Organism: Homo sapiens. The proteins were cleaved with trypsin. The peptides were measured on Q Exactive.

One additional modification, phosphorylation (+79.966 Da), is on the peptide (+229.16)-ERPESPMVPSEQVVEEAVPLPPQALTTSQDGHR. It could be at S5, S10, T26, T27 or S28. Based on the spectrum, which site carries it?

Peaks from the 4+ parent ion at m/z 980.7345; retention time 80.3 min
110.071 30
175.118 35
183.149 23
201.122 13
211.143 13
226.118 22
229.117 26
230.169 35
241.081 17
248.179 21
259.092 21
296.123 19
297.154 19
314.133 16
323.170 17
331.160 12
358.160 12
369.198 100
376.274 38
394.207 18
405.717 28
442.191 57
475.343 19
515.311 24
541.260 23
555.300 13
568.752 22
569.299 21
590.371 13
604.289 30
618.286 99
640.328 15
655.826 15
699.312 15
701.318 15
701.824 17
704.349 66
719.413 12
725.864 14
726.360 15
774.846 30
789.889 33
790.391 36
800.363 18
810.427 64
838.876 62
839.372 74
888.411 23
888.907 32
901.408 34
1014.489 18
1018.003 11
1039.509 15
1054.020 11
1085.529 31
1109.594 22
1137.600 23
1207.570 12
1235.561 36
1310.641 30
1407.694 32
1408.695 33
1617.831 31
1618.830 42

Modified at S5: (+229.16)-ERPES(+79.97)PMVPSEQVVEEAVPLPPQALTTSQDGHR. The evidence from b7++ at 568.752, b8++ at 618.286 and b8+ at 1235.561 fits S5 and not S10. It is S5, and not T26, that fits b8++ at 618.286, y13++ at 704.349 and b12++ at 838.876. Fits S5, not T27: b8++ at 618.286, y13++ at 704.349 and b12++ at 838.876.

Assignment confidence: confident
Fragment ions: y1+ at 175.118; y3+ at 369.198; y6+ at 699.312; y7+ at 800.363; y8+ at 901.408; y9+ at 1014.489; y10+ at 1085.529; y12+ at 1310.641; y12++ at 655.826; y13+ at 1407.694; y13++ at 704.349; y15+ at 1617.831; b2+ at 515.311; b7++ at 568.752; b8+ at 1235.561; b8++ at 618.286; b11++ at 774.846; b12++ at 838.876; b13++ at 888.411; b5-H3PO4+ at 810.427; b5-H3PO4++ at 405.717; b8-H3PO4++ at 569.299; b10-H2O++ at 701.318; b11-H3PO4++ at 725.864; b12-H3PO4++ at 789.889; b16-H3PO4++ at 1018.003; a8+ at 1207.570; internal-PL-CO at 183.149; internal-VE-CO at 201.122; internal-PL at 211.143; internal-PQ at 226.118; internal-VE at 229.117; internal-EE-H2O at 241.081; internal-EE at 259.092; internal-PSE-H2O at 296.123; internal-PQA at 297.154; internal-PSE at 314.133; internal-PPQ at 323.170; internal-VEE at 358.160; internal-PPQA at 394.207; internal-PSEQ at 442.191; internal-PSEQV at 541.260; internal-PSEQVV at 640.328; immonium H at 110.071; intact tag at 230.169; b10-H2O++ M+1 at 701.824; b11-H3PO4++ M+1 at 726.360; b12-H3PO4++ M+1 at 790.391; b12++ M+1 at 839.372; b13++ M+1 at 888.907; y13+ M+1 at 1408.695; y15+ M+1 at 1618.830